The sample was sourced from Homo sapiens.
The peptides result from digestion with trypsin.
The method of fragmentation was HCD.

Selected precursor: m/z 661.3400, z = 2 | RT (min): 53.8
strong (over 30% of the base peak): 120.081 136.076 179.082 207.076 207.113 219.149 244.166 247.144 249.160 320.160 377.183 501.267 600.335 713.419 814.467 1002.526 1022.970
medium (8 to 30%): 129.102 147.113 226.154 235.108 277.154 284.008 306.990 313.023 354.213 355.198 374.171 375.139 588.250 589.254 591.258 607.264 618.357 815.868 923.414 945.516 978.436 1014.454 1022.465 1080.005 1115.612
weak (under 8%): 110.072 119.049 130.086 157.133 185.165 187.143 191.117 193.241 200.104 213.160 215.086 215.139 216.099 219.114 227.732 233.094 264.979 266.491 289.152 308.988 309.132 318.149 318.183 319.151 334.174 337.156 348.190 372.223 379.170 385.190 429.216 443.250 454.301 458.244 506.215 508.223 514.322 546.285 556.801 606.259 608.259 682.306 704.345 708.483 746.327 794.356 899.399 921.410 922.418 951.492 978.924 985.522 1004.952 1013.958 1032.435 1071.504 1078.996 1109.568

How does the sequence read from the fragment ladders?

Neutral mass 1320.665 Da (precursor m/z 661.3400, 2+).

The y series goes from the C-terminus, and its starting value is water plus a proton (19.018):
y1 147.113: +128.095 = K
y2 244.166: +97.053 = P
y3 372.223: +128.057 = Q
y4 501.267: +129.044 = E
y5 600.335: +99.068 = V
y6 713.419: +113.084 = L/I
y7 814.467: +101.048 = T
y8 945.516: +131.049 = M
y9 1002.526: +57.010 = G
y10 1115.612: +113.086 = L/I
Delta (MH+ - last y): 206.06 = Y with the terminal +43.01

b ions in order from the N-terminus, measured from a proton (1.007):
b1 207.076: +206.069 = Y with the terminal +43.01
b2 320.160: +113.084 = L/I
b3 377.183: +57.023 = G
b4 508.223: +131.040 = M

The peptide that matches is [Carbamyl]-YLGMTLVEQPK, with a calculated mass of 1320.675 Da. The ladders do not distinguish L from I.

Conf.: 90%
Identified fragments: 129.102 (y1-H2O+), 130.086 (y1-NH3+), 136.076 (imm. Y), 147.113 (y1+), 179.082 (a1+), 185.165 (int. LV-CO), 187.143 (int. TL-CO), 207.076 (b1+), 213.160 (int. LV), 215.086 (int. MT-H2O), 215.139 (int. TL), 226.154 (y2-H2O+), 233.094 (int. MT), 244.166 (y2+), 320.160 (b2+), 354.213 (y3-H2O+), 355.198 (y3-NH3+), 372.223 (y3+), 377.183 (b3+), 443.250 (int. TLVE), 501.267 (y4+), 508.223 (b4+), 591.258 (b5-H2O+), 600.335 (y5+), 704.345 (b6-H2O+), 713.419 (y6+), 814.467 (y7+), 945.516 (y8+), 1002.526 (y9+), 1115.612 (y10+)